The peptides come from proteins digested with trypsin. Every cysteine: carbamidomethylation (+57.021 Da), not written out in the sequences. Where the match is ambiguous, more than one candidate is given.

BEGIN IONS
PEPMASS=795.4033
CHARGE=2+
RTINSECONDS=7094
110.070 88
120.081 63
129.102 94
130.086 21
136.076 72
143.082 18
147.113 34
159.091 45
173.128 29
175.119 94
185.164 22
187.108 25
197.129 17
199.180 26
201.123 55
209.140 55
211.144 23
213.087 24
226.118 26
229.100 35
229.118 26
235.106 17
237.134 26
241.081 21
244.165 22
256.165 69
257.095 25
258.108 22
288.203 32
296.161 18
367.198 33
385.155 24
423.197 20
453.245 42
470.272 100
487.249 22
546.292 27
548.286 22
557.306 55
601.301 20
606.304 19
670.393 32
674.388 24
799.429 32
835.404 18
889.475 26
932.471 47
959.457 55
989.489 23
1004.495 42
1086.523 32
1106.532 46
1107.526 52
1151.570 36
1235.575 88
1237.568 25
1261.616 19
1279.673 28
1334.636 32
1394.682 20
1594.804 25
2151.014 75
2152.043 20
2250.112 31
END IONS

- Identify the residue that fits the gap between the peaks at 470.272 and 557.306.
  gap=87.034; residue=serine (S); residue mass=87.032

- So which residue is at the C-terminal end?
  Arginine, symbol R.

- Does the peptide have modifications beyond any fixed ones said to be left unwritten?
  No, there is none to report.

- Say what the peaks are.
  175.119 = y1 +R | 470.272 = y4 +PPT | 557.306 = y5 +S | 670.393 = y6 +I | 799.429 = y7 +E | 959.457 = y8 +C | 1106.532 = y9 +F | 1235.575 = y10 +E | 1334.636 = y11 +V | 143.082 = b2 +AA | 256.165 = b3 +L | 453.245 = y4-NH3 | 296.161 = int PPT | 120.081 = imm(F)

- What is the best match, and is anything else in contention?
  AALVEFCEISPPTR
Chance of being right: 99%
Runners-up: none in contention

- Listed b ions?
  b2 and b3.

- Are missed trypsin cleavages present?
  Missed sites: 0.